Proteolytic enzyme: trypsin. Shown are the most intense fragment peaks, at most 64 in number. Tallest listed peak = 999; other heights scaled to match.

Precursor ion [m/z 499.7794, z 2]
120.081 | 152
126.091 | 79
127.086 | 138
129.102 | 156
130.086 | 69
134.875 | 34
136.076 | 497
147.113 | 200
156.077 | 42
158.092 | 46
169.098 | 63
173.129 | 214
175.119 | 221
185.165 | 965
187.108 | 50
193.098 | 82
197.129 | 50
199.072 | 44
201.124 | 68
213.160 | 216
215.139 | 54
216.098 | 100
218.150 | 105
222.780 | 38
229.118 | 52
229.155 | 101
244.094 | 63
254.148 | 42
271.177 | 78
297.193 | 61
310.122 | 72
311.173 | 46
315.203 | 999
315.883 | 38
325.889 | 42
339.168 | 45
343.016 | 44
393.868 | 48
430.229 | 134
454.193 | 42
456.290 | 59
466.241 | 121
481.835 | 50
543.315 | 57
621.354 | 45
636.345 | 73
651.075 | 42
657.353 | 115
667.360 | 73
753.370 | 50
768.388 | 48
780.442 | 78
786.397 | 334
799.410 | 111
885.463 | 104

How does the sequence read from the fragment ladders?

With m/z 499.7794 and charge 2+, the precursor has a neutral mass of 997.544 Da.

y series read C-terminus first; origin at water plus a proton (19.018):
y1 147.113: +128.095 = K
y2 218.150: +71.037 = A
y3 315.203: +97.053 = P
y4 430.229: +115.026 = D
y5 543.315: +113.086 = L/I
y6 657.353: +114.038 = N
y7 786.397: +129.044 = E
y8 885.463: +99.066 = V
The last y ion falls 113.09 short of MH+, which corresponds to L/I

The matched peptide is LVENIDPAK, calculated mass 997.544 Da. Caveat: nothing in these steps tells L from I.

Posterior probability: 0.99
What each peak is: y1-H2O 129.102; y1-NH3 130.086; y1 147.113; int PA 169.098; a2 185.165; y2-NH3 201.124; b2 213.160; int EN-CO 216.098; y2 218.150; int VE 229.118; int EN 244.094; y3-H2O 297.193; y3 315.203; y4 430.229; y5 543.315; y6 657.353; y7-H2O 768.388; y7 786.397; y8 885.463